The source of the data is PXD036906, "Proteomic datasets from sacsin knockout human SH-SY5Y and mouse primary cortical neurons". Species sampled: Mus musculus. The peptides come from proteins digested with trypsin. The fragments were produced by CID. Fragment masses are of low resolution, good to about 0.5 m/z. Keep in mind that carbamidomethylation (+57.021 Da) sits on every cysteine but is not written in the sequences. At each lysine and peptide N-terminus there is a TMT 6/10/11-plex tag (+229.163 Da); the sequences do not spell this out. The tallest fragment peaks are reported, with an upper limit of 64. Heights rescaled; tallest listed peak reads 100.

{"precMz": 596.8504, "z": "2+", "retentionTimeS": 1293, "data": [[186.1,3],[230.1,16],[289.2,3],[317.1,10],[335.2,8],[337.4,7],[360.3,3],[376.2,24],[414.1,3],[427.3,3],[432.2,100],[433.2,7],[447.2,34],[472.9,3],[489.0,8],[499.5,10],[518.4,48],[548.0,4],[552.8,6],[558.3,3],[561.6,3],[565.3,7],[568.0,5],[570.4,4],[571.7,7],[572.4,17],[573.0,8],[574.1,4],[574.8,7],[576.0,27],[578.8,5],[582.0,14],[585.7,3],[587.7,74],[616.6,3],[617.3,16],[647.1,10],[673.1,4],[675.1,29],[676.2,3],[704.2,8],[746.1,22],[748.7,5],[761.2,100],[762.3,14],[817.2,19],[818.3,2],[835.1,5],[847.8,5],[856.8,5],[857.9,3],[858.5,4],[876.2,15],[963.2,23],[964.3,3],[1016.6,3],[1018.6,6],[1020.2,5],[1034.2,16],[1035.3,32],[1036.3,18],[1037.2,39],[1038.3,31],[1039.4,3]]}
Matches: {"SDGSVAAK": 0.99}
PTMs: only the fixed ones; Chemical formula: C45[13C]8H91N11[15N]2O17; Intensity explained: 61%; Protein match: Diacylglycerol kinase gamma (Dgkg, Q91WG7); Position in protein: 407-414; Organism: Mus musculus; Order taken from the database: none
Fragment annotation: 761.2 [y6] | 432.2 [b2] | 587.7 [precursor-H2O++] | 518.4 [y3] | 447.2 [y2] | 675.1 [b5] | 576.0 [b4] | 376.2 [y1] | 746.1 [b6] | 817.2 [b7] | 617.3 [y4] | 876.2 [y7] | 762.3 [y6 isotope] | 317.1 [b1] | 647.1 [a5] | 489.0 [b3] | 704.2 [y5] | 433.2 [b2 isotope] | 676.2 [b5 isotope] | 414.1 [b2-H2O] | 818.3 [b7 isotope]